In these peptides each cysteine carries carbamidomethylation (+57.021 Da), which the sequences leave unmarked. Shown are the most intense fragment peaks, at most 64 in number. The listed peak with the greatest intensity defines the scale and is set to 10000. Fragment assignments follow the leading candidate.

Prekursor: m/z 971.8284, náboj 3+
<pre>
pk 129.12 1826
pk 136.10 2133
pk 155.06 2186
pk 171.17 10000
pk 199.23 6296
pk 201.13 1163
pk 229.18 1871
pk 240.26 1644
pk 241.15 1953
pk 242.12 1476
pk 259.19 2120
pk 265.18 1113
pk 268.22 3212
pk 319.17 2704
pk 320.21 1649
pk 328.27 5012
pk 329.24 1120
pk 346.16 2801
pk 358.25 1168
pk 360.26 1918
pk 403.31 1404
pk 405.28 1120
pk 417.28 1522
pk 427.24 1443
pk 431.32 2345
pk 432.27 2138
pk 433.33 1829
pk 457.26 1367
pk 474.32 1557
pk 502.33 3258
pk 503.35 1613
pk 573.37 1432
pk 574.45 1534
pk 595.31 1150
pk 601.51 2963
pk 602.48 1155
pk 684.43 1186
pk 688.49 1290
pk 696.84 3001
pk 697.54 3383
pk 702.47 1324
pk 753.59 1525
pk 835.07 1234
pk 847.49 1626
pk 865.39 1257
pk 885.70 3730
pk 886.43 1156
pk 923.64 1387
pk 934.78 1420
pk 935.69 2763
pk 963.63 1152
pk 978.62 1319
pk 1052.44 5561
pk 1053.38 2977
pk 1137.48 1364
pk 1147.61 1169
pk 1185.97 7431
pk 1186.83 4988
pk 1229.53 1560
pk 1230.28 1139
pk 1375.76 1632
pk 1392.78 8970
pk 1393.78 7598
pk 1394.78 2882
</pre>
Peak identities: 360.26 is y3 +NVK, 573.37 is y5 +NV, 923.64 is y8 +GRH, 1392.78 is y12, 696.84 is y12^2, 753.59 is y13^2 +I, 835.07 is y14^2 +Y, 885.70 is y15^2 +T, 1137.48 is y20^2, 1185.97 is y21^2 +P, 1229.53 is y22^2 +S, 199.23 is b2 +VV, 328.27 is b3 +E, 457.26 is b4 +E, 129.12 is y1-H2O, 171.17 is a2, 229.18 is y2-NH3 or b4^2, 1052.44 is y9 or y18^2, 136.10 is imm. Y, 1393.78 is y12 isotope
Peptide candidates:
* VVEESPGIYAVTYIPNEEGRHNVNVK: 99%
Modifications: none
Elemental formula: C129H201N35O42
Theoretical neutral mass: 2912.4668 Da
Precursor error: -1.2 ppm
Matched intensity: 48%
Backbone bonds with an ion: 12 of 25
Protein: Calponin-homology (CH) domain-containing protein (A0A913WYH0)
Neutral mass: 2912.463 Da
Stretches of unproven order: G7-V11, P15-E18, G19-H21, N22-V23, N24-K26

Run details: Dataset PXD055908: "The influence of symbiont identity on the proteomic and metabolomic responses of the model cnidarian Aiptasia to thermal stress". This one is from Exaiptasia diaphana. Recorded for this sample: material: host tissue fraction (symbionts removed). Enzyme used for proteolysis: trypsin. Tandem mass spectra were obtained on Orbitrap Fusion Lumos by means of HCD fragmentation. Fragment masses are of low resolution, good to about 0.5 m/z.